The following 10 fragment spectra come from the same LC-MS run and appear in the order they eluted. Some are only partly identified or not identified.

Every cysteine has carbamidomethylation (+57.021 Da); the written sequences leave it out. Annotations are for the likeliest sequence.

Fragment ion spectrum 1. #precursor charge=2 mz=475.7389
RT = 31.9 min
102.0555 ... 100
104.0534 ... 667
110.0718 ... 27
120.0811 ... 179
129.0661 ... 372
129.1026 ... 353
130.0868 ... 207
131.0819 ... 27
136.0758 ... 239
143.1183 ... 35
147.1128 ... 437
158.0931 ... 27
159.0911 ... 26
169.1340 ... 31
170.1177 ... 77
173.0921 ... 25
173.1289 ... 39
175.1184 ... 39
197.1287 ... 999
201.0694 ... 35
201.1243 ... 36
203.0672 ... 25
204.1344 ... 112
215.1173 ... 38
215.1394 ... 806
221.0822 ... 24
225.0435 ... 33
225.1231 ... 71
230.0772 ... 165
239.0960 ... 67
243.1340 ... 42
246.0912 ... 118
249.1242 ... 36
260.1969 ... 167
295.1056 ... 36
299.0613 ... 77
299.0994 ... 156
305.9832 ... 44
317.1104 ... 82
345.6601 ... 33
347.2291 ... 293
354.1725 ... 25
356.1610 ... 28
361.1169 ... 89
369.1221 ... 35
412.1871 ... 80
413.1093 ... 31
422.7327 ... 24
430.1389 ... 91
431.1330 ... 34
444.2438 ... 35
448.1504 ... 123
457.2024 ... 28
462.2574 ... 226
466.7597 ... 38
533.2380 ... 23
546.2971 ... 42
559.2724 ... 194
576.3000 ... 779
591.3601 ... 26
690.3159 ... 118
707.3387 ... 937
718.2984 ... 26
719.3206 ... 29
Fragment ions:
mz,ion
147.1128,y1 +K
260.1969,y2 +L
347.2291,y3 +S
462.2574,y4 +D
576.3000,y5 +N
707.3387,y6 +M
354.1725,y6^2
243.1340,b2 +EI
129.1026,y1-H2O
130.0868,y1-NH3
444.2438,y4-H2O
559.2724,y5-NH3
690.3159,y6-NH3
345.6601,y6-NH3^2
225.1231,b2-H2O
356.1610,b3-H2O
102.0555,a1
215.1394,a2
173.1289,internal SL-CO
201.1243,internal SL
203.0672,internal DS
230.0772,internal ND
246.0912,internal MN
299.0994,internal NDS-H2O
317.1104,internal NDS
361.1169,internal MND
448.1504,internal MNDS
104.0534,Imm-M
Ranked matches: {"EIMNDSLK selected as M+1": "confident, 99%"}
Elemental formula: C39H68N10O15S
Explained intensity: 67%
Bonds covered: 6 of 7
Stretches of unproven order: E1-I2

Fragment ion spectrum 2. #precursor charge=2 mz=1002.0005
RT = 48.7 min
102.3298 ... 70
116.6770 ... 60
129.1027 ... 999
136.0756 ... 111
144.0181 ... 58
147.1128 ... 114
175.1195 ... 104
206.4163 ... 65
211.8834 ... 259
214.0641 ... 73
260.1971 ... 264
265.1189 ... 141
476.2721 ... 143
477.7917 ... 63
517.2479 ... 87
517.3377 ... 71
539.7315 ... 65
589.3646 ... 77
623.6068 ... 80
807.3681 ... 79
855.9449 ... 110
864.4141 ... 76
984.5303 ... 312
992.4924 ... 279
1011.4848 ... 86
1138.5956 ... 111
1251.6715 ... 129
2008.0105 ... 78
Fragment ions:
mz,ion
147.1128,y1 +K
260.1971,y2 +I
476.2721,y4 +SE
589.3646,y5 +L
1138.5956,y9
1251.6715,y10 +I
864.4141,b7
992.4924,b8 +K
129.1027,y1-H2O
517.2479,b4-H2O
265.1189,a2
136.0756,Imm-Y
Ranked matches: {"EYKNTDIKEEYLSEIK selected as M+1": "tentative, 50%", "EYKN(+0.98)TDIKEEYLSEIK": "doubtful, 35%"}
The extra dalton could be deamidation or an isotope peak.

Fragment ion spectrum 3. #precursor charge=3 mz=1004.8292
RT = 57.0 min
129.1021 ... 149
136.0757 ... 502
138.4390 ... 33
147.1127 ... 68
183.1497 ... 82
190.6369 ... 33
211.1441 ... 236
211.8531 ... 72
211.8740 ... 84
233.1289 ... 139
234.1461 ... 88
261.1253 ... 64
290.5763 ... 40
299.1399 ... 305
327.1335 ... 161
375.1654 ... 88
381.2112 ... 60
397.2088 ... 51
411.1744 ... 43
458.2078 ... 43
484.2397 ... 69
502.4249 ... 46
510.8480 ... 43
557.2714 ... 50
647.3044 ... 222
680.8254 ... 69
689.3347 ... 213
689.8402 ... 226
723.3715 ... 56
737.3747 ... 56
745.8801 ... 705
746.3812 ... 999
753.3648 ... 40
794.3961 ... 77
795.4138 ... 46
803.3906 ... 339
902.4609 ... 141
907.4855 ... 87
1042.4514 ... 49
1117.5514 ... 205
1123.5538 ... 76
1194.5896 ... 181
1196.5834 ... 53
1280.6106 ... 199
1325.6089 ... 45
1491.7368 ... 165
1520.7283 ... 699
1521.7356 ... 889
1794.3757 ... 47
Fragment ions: no ion series assigned
Ranked matches: no reliable match

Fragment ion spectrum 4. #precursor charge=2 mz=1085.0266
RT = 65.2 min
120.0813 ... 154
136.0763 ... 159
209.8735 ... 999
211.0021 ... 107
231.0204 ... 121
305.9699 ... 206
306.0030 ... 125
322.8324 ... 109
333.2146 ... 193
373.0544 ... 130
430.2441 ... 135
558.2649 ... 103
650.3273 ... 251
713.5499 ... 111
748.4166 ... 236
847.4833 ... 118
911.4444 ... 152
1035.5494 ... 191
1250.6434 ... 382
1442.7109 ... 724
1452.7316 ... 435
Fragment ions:
mz,ion
333.2146,y3 +SVK
748.4166,y8
847.4833,y9 +V
1035.5494,y11 +GM
1250.6434,y13 +NT
Ranked matches: {"LTCN(+0.98)GTTGINTGMVTSGGISVK": "tentative, 60%"}

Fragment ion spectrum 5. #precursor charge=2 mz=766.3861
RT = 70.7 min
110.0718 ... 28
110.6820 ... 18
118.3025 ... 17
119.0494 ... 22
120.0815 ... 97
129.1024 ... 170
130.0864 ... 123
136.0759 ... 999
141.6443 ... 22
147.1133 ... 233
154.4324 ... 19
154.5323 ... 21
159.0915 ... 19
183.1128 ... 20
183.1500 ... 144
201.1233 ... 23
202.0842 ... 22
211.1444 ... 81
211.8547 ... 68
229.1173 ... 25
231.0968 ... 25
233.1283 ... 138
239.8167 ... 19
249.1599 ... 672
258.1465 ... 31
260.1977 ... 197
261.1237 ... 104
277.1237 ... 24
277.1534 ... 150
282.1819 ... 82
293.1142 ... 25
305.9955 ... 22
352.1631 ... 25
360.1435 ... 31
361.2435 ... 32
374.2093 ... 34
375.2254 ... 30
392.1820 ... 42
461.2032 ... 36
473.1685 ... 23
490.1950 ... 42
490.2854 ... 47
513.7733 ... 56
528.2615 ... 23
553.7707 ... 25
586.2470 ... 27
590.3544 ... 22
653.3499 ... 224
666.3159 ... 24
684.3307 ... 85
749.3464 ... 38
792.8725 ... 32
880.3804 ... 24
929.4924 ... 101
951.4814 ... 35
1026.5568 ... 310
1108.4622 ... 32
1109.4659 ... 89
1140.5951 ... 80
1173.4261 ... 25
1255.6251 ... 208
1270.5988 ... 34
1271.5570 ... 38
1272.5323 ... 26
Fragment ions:
mz,ion
147.1133,y1 +K
260.1977,y2 +L
361.2435,y3 +T
490.2854,y4 +E
653.3499,y5 +Y
929.4924,y7 +YI
1026.5568,y8 +P
513.7733,y8^2
1140.5951,y9 +N
1255.6251,y10 +D
277.1534,b2 +YI
392.1820,b3 +D
129.1024,y1-H2O
130.0864,y1-NH3
586.2470,b5-NH3
249.1599,a2
201.1233,internal ID-CO
229.1173,internal ID
231.0968,internal ET
233.1283,internal PY-CO
261.1237,internal PY
293.1142,internal YE
374.2093,internal PYI
490.1950,internal DNPY
666.3159,internal PYIYE
136.0759,Imm-Y
Ranked matches: {"YIDNPYIYETLK": "confident, 99%"}
Elemental formula: C73H106N14O22
Mass error: -1.9 ppm
Explained intensity: 74%
Bonds covered: 9 of 11
Stretches of unproven order: Y1-I2, Y6-I7

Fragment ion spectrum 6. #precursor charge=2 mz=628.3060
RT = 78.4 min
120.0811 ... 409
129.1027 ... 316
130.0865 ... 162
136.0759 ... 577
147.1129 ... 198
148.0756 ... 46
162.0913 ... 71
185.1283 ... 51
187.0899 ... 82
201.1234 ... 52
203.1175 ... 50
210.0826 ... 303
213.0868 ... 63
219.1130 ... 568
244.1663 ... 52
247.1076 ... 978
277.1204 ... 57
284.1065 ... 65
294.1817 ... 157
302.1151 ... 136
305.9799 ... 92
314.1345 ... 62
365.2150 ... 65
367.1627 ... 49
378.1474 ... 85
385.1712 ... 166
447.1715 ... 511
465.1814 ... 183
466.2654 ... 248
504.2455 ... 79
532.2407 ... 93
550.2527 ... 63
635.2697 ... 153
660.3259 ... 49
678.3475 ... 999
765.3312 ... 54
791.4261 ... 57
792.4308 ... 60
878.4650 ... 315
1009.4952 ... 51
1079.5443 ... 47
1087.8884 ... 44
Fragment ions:
mz,ion
147.1129,y1 +K
294.1817,y2 +F
365.2150,y3 +A
466.2654,y4 +T
678.3475,y6 +PD
791.4261,y7 +I
878.4650,y8 +S
1009.4952,y9 +M
247.1076,b2 +(+26.02)-YG
378.1474,b3 +M
465.1814,b4 +S
129.1027,y1-H2O
130.0865,y1-NH3
660.3259,y6-H2O
447.1715,b4-H2O
162.0913,a1
219.1130,a2
201.1234,internal SI
213.0868,internal PD
314.1345,internal PDT
385.1712,internal PDTA
532.2407,internal PDTAF
120.0811,Imm-F
136.0759,Imm-Y
Ranked matches: {"(+26.02)-YGMSIPDTAFK": "fairly confident, 90%"}
Mass error: +1.6 ppm
Explained intensity: 81%
Bonds covered: 8 of 10
Stretches of unproven order: Y1-G2, P6-D7

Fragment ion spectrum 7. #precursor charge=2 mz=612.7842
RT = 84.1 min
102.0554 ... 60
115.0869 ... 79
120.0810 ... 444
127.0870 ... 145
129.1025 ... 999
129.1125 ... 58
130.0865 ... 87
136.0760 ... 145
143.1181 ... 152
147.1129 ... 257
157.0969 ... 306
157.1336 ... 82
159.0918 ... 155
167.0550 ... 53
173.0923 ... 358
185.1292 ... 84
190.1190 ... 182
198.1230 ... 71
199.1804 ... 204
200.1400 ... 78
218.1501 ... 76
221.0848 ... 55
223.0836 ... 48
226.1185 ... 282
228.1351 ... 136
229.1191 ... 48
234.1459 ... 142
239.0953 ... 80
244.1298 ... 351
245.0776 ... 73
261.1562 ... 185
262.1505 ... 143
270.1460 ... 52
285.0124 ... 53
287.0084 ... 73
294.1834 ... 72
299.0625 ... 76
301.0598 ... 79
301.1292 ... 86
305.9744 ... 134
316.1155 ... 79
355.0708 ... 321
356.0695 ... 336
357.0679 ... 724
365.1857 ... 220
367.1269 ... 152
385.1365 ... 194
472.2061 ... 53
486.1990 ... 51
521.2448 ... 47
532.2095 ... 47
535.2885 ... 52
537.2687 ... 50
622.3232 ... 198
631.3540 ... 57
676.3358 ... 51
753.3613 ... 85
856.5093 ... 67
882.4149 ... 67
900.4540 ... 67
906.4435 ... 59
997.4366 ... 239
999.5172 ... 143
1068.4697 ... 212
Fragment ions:
mz,ion
147.1129,y1 +K
234.1459,y2 +S
365.1857,y3 +M
535.2885,y5 +GI
622.3232,y6 +S
753.3613,y7 +M
882.4149,y8 +E
997.4366,y9 +D
1068.4697,y10 +A
157.0969,b1 +(+43.01)-I
228.1351,b2 +A
472.2061,b4 +DE
130.0865,y1-NH3
129.1025,a1
200.1400,a2
316.1155,internal ADE
102.0554,Imm-E
Ranked matches: {"(+43.01)-IADEMSGIMSK": "fairly confident, 85%"}
Elemental formula: C49H85N13O19S2
Mass error: +1.0 ppm
Explained intensity: 33%
Bonds covered: 9 of 10
Stretches of unproven order: G7-I8

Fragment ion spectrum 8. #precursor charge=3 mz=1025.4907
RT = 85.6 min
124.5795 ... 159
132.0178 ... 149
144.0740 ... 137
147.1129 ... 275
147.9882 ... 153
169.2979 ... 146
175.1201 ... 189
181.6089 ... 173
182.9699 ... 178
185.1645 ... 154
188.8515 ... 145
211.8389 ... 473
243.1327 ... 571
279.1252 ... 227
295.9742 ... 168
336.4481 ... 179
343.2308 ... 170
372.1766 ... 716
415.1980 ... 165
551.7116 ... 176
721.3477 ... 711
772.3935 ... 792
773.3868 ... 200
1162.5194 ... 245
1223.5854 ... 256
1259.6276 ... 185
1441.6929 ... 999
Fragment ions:
mz,ion
175.1201,y1 +R
772.3935,y6
1441.6929,y12
721.3477,y12^2
243.1327,b2 +IE
372.1766,b3 +E
Ranked matches: {"IEEVSAFECGHIFIPQDSELPKEENR selected as M+1": "tentative, 60%"}

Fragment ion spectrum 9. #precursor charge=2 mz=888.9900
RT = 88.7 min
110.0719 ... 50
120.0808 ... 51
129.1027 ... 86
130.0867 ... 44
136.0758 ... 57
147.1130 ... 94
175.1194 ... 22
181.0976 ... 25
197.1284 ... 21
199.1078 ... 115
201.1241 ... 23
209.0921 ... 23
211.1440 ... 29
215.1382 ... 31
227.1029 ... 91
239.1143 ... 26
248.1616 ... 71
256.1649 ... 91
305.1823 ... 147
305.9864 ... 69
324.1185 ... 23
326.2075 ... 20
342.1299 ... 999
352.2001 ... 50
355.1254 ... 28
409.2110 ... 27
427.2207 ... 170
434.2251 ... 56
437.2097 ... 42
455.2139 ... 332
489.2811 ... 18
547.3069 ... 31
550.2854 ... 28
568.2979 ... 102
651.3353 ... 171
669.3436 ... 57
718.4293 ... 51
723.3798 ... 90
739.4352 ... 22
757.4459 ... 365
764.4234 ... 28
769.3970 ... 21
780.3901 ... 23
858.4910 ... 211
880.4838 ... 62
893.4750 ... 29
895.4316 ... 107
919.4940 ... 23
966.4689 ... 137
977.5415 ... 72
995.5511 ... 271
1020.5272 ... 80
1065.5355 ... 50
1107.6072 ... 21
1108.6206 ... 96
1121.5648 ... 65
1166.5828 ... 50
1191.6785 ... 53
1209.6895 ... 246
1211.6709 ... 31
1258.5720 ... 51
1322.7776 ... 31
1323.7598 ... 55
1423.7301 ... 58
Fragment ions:
mz,ion
147.1130,y1 +K
248.1616,y2 +T
305.1823,y3 +G
434.2251,y4 +E
547.3069,y5 +L
757.4459,y7 +PL
858.4910,y8 +T
995.5511,y9 +H
1209.6895,y11 +TL
1322.7776,y12 +I
718.4293,y13^2 +L
227.1029,b2 +(+26.02)-EA
342.1299,b3 +D
455.2139,b4 +L
568.2979,b5 +I
669.3436,b6 +T
919.4940,b8 +LH
1020.5272,b9 +T
129.1027,y1-H2O
130.0867,y1-NH3
739.4352,y7-H2O
977.5415,y9-H2O
1191.6785,y11-H2O
209.0921,b2-H2O
324.1185,b3-H2O
550.2854,b5-H2O
651.3353,b6-H2O
764.4234,b7-H2O
199.1078,a2
427.2207,a4
880.4838,prec-NH3^2
197.1284,internal IT-H2O
211.1440,internal PL
215.1382,internal IT
239.1143,internal HT
352.2001,internal TLH
110.0719,Imm-H
Ranked matches: {"(+26.02)-EADLITLHTPLLEGTK": "fairly confident, 90%"}
Mass error: -0.8 ppm
Explained intensity: 76%
Bonds covered: 13 of 15
Stretches of unproven order: E1-A2, P10-L11

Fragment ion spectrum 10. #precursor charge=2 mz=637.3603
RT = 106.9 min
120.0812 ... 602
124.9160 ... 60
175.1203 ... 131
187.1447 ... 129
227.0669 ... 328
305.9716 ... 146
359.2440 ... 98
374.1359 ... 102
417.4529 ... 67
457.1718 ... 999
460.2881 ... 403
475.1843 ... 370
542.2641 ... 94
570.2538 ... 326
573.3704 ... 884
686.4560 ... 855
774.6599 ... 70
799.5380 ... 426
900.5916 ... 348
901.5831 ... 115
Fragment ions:
mz,ion
175.1203,y1 +R
359.2440,y3 +AI
460.2881,y4 +T
573.3704,y5 +L
686.4560,y6 +L
799.5380,y7 +L
900.5916,y8 +T
227.0669,b2 +EN(-17.03)
374.1359,b3 +F
475.1843,b4 +T
457.1718,b4-H2O
570.2538,b5-H2O
120.0812,Imm-F
Ranked matches: {"EN(-17.03)FTLLLTAIR": "leaning, 75%"}

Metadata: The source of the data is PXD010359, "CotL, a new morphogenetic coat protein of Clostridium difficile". The sample was taken from Clostridioides difficile 630. Sample conditions: strain: 630; material: spores; extract: total spore proteins, urea 8 M. Proteins were cut into peptides with trypsin. Tandem mass spectra were obtained on Q Exactive HF by means of HCD fragmentation.